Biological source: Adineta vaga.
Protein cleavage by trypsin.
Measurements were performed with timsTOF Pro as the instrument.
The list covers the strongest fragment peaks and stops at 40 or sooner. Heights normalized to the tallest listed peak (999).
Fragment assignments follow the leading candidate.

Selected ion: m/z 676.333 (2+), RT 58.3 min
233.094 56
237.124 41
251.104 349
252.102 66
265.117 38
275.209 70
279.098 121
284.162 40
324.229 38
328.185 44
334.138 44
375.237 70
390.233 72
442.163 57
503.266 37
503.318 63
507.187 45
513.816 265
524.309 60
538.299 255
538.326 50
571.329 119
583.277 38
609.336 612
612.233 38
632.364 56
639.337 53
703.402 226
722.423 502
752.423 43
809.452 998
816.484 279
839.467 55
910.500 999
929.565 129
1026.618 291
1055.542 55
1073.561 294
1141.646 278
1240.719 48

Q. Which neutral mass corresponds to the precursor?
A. 1350.651 Da, obtained as 2 × (m/z − 1.00728).

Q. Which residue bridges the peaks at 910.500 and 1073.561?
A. The observed gap, 163.061, agrees with the residue mass of tyrosine (Y), 163.063.

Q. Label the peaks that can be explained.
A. 375.237 [y3 +TVR], 538.299 [y4 +Y], 609.336 [y5 +A], 910.500 [y8 +LST], 1073.561 [y9 +Y], 279.098 [b2 +DY], 442.163 [b3 +Y], 251.104 [a2], 237.124 [internal YT-28], 265.117 [internal YT]

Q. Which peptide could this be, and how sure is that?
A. {"DYYLSTAYTVR": 0.99}

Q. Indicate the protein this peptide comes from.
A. Alpha-1,4 glucan phosphorylase (EDS130_LOCUS12341, A0A814D953, Adineta ricciae), residues 56 to 66 (shared; other genes: 12).

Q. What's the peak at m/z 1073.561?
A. Ion: y9. m/z: 1073.561. Corresponds to the last 9 residues (YLSTAYTVR), charge 1+.

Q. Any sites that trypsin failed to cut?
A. Count: 0.